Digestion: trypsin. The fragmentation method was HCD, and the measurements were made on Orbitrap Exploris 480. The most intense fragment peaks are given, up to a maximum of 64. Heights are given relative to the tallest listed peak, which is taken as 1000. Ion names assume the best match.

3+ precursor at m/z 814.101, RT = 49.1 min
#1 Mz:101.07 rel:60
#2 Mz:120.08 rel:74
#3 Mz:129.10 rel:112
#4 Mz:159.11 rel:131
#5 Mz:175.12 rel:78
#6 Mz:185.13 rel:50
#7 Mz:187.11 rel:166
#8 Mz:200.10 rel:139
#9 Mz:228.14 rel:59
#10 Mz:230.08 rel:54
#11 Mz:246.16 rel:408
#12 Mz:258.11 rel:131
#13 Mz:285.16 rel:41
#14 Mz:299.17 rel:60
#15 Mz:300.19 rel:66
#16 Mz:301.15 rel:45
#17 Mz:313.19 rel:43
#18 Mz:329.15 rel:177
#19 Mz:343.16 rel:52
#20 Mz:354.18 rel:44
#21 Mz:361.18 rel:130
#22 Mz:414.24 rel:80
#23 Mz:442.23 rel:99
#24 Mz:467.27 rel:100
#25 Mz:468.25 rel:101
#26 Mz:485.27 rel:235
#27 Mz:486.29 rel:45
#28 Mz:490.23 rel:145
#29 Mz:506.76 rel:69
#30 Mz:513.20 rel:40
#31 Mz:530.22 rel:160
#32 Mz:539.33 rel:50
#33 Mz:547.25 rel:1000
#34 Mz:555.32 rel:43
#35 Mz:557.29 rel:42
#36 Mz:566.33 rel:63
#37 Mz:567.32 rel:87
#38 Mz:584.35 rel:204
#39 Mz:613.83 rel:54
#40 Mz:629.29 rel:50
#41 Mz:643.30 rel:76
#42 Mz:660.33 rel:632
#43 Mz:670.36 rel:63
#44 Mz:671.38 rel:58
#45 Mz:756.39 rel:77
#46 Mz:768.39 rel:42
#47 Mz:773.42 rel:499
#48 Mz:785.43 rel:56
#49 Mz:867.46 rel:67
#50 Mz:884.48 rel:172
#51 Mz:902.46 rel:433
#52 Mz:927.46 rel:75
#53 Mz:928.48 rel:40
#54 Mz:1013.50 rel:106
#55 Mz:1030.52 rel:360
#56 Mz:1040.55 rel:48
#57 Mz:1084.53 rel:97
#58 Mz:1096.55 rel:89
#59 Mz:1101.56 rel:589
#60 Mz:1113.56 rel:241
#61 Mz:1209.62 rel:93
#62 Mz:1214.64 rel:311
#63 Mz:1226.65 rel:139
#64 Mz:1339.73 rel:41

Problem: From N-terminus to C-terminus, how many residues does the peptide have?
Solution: It contains 23 residues.

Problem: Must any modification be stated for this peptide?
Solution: None.

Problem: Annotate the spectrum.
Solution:
y1 +R	175.12
y2 +A	246.16
y3 +D	361.18
y4 +E	490.23
y5 +G	547.25
y6 +I	660.33
y7 +L	773.42
y8 +E	902.46
y9 +Q	1030.52
y10 +A	1101.56
y11 +I	1214.64
b2 +SV	187.11
b3 +L	300.19
b4 +N	414.24
b5 +A	485.27
b6 +V	584.35
b7 +S	671.38
b8 +N	785.43
b9 +V	884.48
b11 +ND	1113.56
b12 +I	1226.65
b13 +I	1339.73
y5-NH3	530.22
y6-NH3	643.30
y7-NH3	756.39
y9-NH3	1013.50
y9-H2O^2+	506.76
y10-NH3	1084.53
b5-H2O	467.27
b5-NH3	468.25
b6-H2O	566.33
b6-NH3	567.32
b8-NH3	768.39
b9-NH3	867.46
b12-NH3	1209.62
a2	159.11
int. IA	185.13
int. AQ	200.10
int. LN	228.14
int. ND	230.08
int. QE	258.11
int. NAV	285.16
int. LNA	299.17
int. VSN	301.15
int. IAQ	313.19
int. VND	329.15
int. NDI	343.16
int. VNDI	442.23
imm. Q	101.07

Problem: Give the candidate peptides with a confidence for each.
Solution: SVLNAVSNVNDIIAQELIGEDAR - 99%